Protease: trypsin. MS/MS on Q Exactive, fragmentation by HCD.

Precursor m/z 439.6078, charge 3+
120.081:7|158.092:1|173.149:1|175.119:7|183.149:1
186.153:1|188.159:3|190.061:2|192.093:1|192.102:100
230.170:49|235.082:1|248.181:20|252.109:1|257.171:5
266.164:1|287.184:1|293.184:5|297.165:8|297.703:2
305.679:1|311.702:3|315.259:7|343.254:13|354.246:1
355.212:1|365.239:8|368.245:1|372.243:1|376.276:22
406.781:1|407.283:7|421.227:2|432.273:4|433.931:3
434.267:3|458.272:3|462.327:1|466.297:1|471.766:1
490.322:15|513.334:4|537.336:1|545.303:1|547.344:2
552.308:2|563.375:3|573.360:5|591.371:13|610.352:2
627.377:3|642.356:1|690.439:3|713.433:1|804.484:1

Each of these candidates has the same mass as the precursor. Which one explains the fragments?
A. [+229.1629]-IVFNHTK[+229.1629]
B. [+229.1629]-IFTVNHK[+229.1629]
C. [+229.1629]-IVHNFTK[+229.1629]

It is B, [+229.1629]-IFTVNHK[+229.1629]. Match counts for b and y ions: 2 for A, 9 for B and 2 for C.

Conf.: 99%
Fragment annotation: {"immonium F": 120.081, "tag ion": 230.170, "y2++": 257.171, "y3-NH3++": 305.679, "a1": 315.259, "b1": 343.254, "y4-NH3++": 355.212, "y1": 376.276, "p-NH3+++": 433.931, "p-NH3+++ iso1": 434.267, "a2": 462.327, "b2": 490.322, "y2": 513.334, "a3": 563.375, "b3-H2O": 573.360, "b3": 591.371, "y3-NH3": 610.352, "y3": 627.377, "b4": 690.439, "b5": 804.484}